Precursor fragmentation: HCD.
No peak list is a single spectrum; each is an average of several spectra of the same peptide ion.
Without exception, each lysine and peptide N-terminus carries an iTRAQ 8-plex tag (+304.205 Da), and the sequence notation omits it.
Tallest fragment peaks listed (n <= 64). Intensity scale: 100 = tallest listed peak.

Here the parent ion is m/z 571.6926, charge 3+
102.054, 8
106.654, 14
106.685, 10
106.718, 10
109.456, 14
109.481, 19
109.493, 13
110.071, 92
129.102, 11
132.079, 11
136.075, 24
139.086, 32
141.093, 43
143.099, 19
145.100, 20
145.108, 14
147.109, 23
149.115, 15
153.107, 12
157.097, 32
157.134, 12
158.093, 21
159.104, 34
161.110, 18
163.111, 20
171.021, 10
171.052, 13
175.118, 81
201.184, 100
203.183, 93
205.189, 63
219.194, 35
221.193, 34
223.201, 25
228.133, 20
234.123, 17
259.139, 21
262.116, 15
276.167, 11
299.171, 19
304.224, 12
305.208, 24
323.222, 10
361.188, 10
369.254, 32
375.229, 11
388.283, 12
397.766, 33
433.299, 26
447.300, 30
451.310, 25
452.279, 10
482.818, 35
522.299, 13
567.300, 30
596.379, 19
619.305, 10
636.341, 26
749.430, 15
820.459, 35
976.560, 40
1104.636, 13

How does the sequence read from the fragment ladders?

The neutral mass of the precursor (m/z 571.6926, 3+) is 1712.056 Da.

Here is the y series, read from the C-terminus and starting from water plus a proton (19.018):
y1 175.118: +156.100 = R
y2 276.167: +101.049 = T
y3 375.229: +99.062 = V
y4 522.299: +147.070 = F
y5 636.341: +114.042 = N
y6 749.430: +113.089 = L/I
y7 820.459: +71.029 = A
y? 976.560: +156.101 = maybe R, or G + V; order not shown
Last y ion to MH+: 736.50 = K(+304.21) with the terminal +304.21

Together the steps give K[156.101 Da]ALNFVTR, with each open stretch written as its mass. Read L as L or I.

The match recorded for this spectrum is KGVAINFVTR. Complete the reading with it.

GV accounts for the 156.101 gap (calc. 156.090).
The peptide's calculated mass is 1712.056 Da.

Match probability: 99%
Fragment matches:
175.118,y1
976.560,y9
820.459,y7
482.818,b4^2+
397.766,b2^2+
369.254,b1^2+
447.300,b3^2+
636.341,y5
305.208,intact tag
158.093,y1-17
259.139,y2-17
228.133,int(GVA)
596.379,b6^2+
299.171,int(AIN)
749.430,y6
522.299,y4
276.167,y2
375.229,y3
619.305,y5-17
361.188,int(NFV)